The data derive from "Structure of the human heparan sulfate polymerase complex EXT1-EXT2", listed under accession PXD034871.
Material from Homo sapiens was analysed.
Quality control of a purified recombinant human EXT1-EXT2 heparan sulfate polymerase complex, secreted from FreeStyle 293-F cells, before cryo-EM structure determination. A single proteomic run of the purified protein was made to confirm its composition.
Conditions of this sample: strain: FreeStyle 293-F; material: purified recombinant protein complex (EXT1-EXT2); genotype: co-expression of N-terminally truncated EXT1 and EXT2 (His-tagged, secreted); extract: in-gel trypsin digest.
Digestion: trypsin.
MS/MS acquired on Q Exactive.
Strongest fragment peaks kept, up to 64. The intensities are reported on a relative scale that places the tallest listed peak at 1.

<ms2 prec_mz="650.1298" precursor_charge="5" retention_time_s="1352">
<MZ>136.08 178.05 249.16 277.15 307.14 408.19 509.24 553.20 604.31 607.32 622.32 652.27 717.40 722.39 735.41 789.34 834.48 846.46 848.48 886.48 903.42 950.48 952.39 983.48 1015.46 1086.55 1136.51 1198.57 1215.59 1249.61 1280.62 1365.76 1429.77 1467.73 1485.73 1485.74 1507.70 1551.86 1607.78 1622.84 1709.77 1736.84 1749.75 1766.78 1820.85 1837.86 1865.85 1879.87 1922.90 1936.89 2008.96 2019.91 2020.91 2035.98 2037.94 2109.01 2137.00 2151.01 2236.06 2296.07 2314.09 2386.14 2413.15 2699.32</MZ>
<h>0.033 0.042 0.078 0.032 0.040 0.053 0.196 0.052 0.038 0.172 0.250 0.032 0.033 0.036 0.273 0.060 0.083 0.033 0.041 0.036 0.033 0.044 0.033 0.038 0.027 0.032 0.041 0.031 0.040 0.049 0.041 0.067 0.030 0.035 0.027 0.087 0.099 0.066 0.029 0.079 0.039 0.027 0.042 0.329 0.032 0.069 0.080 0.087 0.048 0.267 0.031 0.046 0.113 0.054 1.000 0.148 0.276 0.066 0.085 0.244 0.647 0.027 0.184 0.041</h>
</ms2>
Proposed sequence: YLTGIGSDTRNALYHVHNGEDVVLLTTC[+57.0215]K (probable)
PTMs: carbamidomethylation on C28
Elemental formula: C141H224N40O46S
Calculated monoisotopic mass: 3245.6139 Da
Mass error: -0.4 ppm
Intensity explained: 37%
Cleavages seen: 11 of 28
Source protein: Exostosin-1 (EXT1, Q16394)
Annotation:
- 136.08: Y immonium
- 249.16: a2
- 277.15: b2
- 307.14: y2
- 408.19: y3
- 509.24: y4
- 604.31: y5-H2O
- 622.32: y5
- 717.40: y6-H2O
- 735.41: y6
- 834.48: y7
- 1198.57: b22-NH3 2+
- 1249.61: b12
- 1467.73: y13-H2O
- 1485.74: y13
- 2296.07: b21-H2O
- 2314.09: b21
- 2413.15: b22
- 2699.32: y24